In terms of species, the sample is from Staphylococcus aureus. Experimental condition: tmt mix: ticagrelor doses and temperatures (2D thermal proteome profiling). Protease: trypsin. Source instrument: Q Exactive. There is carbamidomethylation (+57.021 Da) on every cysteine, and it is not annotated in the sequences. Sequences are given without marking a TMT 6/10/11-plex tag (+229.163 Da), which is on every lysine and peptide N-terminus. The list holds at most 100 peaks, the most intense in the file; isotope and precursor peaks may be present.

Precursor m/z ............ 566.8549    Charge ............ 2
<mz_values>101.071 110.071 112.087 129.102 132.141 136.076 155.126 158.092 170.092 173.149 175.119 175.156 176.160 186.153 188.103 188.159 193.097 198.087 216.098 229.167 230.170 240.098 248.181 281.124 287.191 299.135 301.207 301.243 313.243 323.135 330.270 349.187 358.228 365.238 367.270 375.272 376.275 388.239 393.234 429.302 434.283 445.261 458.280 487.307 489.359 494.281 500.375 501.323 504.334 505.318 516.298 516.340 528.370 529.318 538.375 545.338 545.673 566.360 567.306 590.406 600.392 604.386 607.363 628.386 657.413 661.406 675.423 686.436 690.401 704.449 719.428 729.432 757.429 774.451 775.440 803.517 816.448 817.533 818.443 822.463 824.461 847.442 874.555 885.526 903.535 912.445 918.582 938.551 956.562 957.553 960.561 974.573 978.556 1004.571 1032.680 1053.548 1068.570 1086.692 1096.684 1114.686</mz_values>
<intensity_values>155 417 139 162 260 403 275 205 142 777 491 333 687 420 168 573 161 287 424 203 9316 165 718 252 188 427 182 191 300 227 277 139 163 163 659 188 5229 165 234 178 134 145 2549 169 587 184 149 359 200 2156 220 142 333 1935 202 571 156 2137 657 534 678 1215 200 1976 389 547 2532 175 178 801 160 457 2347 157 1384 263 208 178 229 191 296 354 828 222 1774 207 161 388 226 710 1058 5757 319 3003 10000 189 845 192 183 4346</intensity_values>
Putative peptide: GTGALQK, probability 90%
Mods: only the fixed ones
Calculated monoisotopic mass: 1131.7018 Da
Matched intensity: 19%
Backbone bonds with an ion: 6 of 6
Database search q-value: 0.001
Stretches of unproven order: none
Fragment ions: y1 = 376.28, y2 = 504.33, b1 = 287.19, b2 = 388.24, b3 = 445.26, b4 = 516.30, y2-NH3 = 487.31, y3-NH3 = 600.39, immonium Q = 101.07, cleaved tag = 230.17